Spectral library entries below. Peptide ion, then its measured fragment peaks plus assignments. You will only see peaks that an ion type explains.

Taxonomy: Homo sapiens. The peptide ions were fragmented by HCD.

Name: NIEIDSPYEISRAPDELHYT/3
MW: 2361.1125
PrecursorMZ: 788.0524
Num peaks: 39
102.06 61 y1-H2O
110.07 424 imm. H
136.08 135 imm. Y
173.13 36 int. IS-CO
183.11 160 int. IS-H2O
185.09 20 int. SP
200.14 999 a2
201.12 79 int. IS
203.07 22 int. DS
211.11 55 b2-NH3
215.14 110 int. IE-CO
223.16 26 int. LH-CO
225.12 31 int. IE-H2O
228.14 390 b2
229.12 45 int. ID
243.13 57 int. IE
251.15 62 int. LH
273.14 30 int. HY-CO
283.13 20 y2
301.13 73 int. HY
340.15 56 b3-NH3
357.18 191 b3
390.17 26 int. PYE
420.19 100 y3
533.28 27 y4
662.31 24 y5
845.91 39 y14^2
846.41 49 y14^2 isotope
874.40 30 y7
889.42 60 y15^2
946.94 45 y16^2
947.44 67 y16^2 isotope
1003.49 56 y17^2
1059.01 28 y18-H2O^2
1059.50 56 y18-NH3^2
1068.01 67 y18^2
1068.51 107 y18^2 isotope
1188.57 20 y10
1189.58 21 y10 isotope
ID confidence: 99%

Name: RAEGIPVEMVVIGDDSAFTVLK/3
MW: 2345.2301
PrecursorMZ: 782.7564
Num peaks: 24
102.06 305 imm. E
104.05 632 imm. M
120.08 999 imm. F
129.10 615 y1-H2O
130.09 396 y1-NH3
147.11 733 y1
260.20 210 y2
312.68 151 b6^2
326.17 303 int. PVE
426.73 414 b8^2
460.31 155 y4
492.26 559 b9^2
499.30 101 a5
527.30 408 b5
541.79 433 b10^2
591.32 110 b11^2
723.41 109 b7
852.46 946 b8
983.50 726 b9
985.50 123 b19-H2O^2
995.51 256 y9
1052.53 807 y10
1082.58 301 b10
1181.65 181 b11
ID confidence: 99%

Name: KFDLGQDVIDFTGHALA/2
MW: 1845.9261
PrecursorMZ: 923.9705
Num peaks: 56
120.08 230 imm. F
167.09 709 int. GH-CO
181.11 156 int. HA-CO
185.13 152 y2-H2O
186.09 129 int. GQ
195.09 356 int. GH
201.12 98 int. DL-CO
209.10 558 int. HA
229.12 137 int. DL
248.18 157 a2
258.16 151 b2-H2O
263.10 253 int. FD
266.12 437 int. GHA
276.17 241 b2
296.14 270 int. TGH
301.11 166 int. GQD
322.19 147 int. HAL
367.17 311 int. TGHA
373.19 342 b3-H2O
374.17 151 b3-NH3
379.21 190 int. GHAL
391.20 713 b3
400.18 132 int. GQDV
411.23 437 y4
443.21 152 int. FTGH
468.26 224 y5
476.29 378 a4
504.28 335 b4
533.31 123 a5
561.30 114 b5
569.30 221 y6
672.33 135 y13^2
689.36 156 b6
716.37 267 y7
778.39 110 b14-H2O^2
787.39 706 b14^2
804.39 452 b7
813.91 144 b15-H2O^2
814.40 99 b15-NH3^2
822.90 314 b15^2
831.40 303 y8
875.47 157 a8
903.46 480 b8
944.49 233 y9
1016.54 451 b9
1043.56 98 y10
1113.55 107 b10-H2O
1131.57 706 b10
1158.59 116 y11
1278.65 160 b11
1325.67 109 y13-H2O
1343.66 199 y13
1379.70 167 b12
1418.69 195 b13-H2O
1419.69 265 b13-NH3
1436.71 999 b13
ID confidence: 99%

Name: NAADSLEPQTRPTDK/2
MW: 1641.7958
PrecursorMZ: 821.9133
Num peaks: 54
130.09 10 y1-NH3
147.11 45 y1
158.09 138 a2
169.06 15 b2-NH3
186.09 270 b2
226.12 12 int. PQ
229.13 15 a3
239.12 14 b3-H2O
240.10 48 b3-NH3
256.10 11 int. ADS-H2O
257.13 129 b3
258.11 13 int. AAD
262.14 16 y2
274.11 17 int. ADS
330.17 14 int. SLE
354.14 12 b4-H2O
355.13 36 b4-NH3
372.16 116 b4
441.18 42 b5-H2O
442.17 33 b5-NH3
442.23 16 y4-H2O
459.19 85 b5
460.25 105 y4
471.76 55 y8^2
483.27 16 int. PQTR
544.28 44 a6
554.26 68 b6-H2O
555.25 43 b6-NH3
572.27 77 b6
592.83 13 y10^2
616.35 50 y5
636.34 131 y11^2
683.31 33 b7-H2O
684.29 55 b7-NH3
693.85 42 y12^2
701.31 88 b7
717.40 56 y6
720.37 15 y13-H2O^2
729.37 102 y13^2
764.89 32 y14^2
812.91 38 precursor-H2O^2
813.40 192 precursor-NH3^2
845.45 19 y7
924.50 37 y8-H2O
942.51 999 y8
1053.55 38 y9-H2O
1054.55 38 y9-H2O isotope
1071.56 279 y9
1183.59 66 b11
1184.64 95 y10
1271.67 145 y11
1386.70 137 y12
1457.75 52 y13
1496.72 47 b14
ID confidence: 99%

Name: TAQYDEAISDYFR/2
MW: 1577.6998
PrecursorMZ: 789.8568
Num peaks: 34
101.07 772 imm. Q
102.06 39 imm. E
120.08 164 imm. F
136.08 140 imm. Y
145.10 379 a2
173.09 386 b2
175.12 163 y1
185.13 26 int. AI
200.10 136 int. AQ
201.12 34 int. IS
245.08 91 int. DE
264.13 134 int. QY-CO
273.16 38 a3
283.14 27 b3-H2O
292.13 101 int. QY
301.15 342 b3
316.11 93 int. DEA
322.19 25 y2
407.16 75 int. QYD
464.21 36 b4
479.17 29 int. YDEA
485.25 299 y3
600.27 107 y4
687.31 768 y5
694.81 301 y11-H2O^2
800.39 494 y6
871.43 553 y7
982.46 73 y8-H2O
983.45 27 y8-NH3
1000.47 453 y8
1115.50 824 y9
1278.56 999 y10
1389.59 102 y11-NH3
1406.62 151 y11
ID confidence: 99%